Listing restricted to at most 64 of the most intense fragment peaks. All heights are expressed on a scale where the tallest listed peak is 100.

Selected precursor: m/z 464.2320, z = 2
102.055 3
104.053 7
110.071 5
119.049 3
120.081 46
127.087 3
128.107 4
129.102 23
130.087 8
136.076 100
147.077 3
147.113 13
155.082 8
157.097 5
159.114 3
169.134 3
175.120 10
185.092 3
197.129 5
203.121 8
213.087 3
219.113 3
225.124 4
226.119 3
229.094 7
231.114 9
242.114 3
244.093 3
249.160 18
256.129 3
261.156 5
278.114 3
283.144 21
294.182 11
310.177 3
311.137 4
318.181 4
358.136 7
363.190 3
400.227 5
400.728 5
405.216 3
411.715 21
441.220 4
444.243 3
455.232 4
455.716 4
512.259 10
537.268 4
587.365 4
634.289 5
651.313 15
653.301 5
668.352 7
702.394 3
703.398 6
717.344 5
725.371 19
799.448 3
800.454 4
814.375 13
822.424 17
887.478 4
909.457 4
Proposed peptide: LYNNEFK, probability 0.99
Modifications: none
Molecular formula: C43H62N10O13
Mass error: -0.4 ppm
Intensity explained: 52%
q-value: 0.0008
Precursor neutral mass: 926.449 Da
Ion assignments: [(147.113, "y1"), (294.182, "y2"), (537.268, "y4"), (651.313, "y5"), (814.375, "y6"), (634.289, "b5"), (129.102, "y1-H2O"), (130.087, "y1-NH3"), (405.216, "y3-H2O"), (249.160, "a2"), (455.232, "precursor-H2O²⁺"), (455.716, "precursor-NH3²⁺"), (229.094, "NN internal"), (244.093, "NE internal"), (278.114, "YN internal"), (358.136, "NNE internal"), (102.055, "imm(E)"), (120.081, "imm(F)"), (136.076, "imm(Y)")]
Likely co-fragmented peptide: YFATSPGGVAHER/3 at m/z 464.56, with y1 175.120, y3 441.220, y4 512.259, y6 668.352, y7 725.371, y8 822.424, y9 909.457

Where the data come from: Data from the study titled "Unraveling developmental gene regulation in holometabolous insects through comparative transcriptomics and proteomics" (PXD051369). Species sampled: Bombyx mori. Sample conditions: material: whole animal; time: pupa, day 3 post-pupation; stage: pupa. Proteolysis: trypsin. The instrument was Orbitrap Exploris 480, and the fragmentation method was HCD.